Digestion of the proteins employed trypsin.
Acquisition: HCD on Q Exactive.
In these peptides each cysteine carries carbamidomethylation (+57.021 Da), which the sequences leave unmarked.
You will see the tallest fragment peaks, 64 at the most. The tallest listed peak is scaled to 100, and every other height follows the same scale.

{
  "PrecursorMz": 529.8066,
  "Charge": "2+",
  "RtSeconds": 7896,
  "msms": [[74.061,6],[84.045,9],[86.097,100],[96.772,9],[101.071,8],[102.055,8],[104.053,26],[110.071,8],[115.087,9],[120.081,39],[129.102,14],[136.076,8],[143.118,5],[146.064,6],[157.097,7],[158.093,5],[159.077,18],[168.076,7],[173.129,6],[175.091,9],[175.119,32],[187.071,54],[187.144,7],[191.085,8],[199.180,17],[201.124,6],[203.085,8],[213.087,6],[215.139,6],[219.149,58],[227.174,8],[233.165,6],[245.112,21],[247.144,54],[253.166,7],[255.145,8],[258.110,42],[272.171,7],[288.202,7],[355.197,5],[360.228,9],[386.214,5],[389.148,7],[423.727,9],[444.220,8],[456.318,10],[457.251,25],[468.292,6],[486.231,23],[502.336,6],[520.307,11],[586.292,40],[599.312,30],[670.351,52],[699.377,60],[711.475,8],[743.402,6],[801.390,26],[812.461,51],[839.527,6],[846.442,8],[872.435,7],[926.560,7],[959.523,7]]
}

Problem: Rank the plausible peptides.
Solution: VFIIEANPR
Conf.: firm

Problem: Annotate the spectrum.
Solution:
- immonium L/I, 86.097
- y6, 699.377
- a2, 219.149
- b2, 247.144
- y7, 812.461
- y5, 586.292
- immonium F, 120.081
- y1, 175.119
- y4, 457.251
- internal II-28, 199.180
- b3, 360.228
- immonium E-18, 84.045
- internal II, 227.174
- y2-17, 255.145
- immonium E, 102.055
- y2, 272.171
- y8, 959.523
- y3, 386.214
- y1-17, 158.093

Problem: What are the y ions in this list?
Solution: y1, y2, y3, y4, y5, y6, y7 and y8.

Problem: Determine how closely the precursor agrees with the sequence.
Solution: Calculation gives m/z 529.8033, hence an error of +6.2 ppm.

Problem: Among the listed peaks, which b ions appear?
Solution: b2 and b3.

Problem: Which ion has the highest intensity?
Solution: At m/z 86.097 the ion is immonium L/I, which denotes the immonium ion of leucine or isoleucine.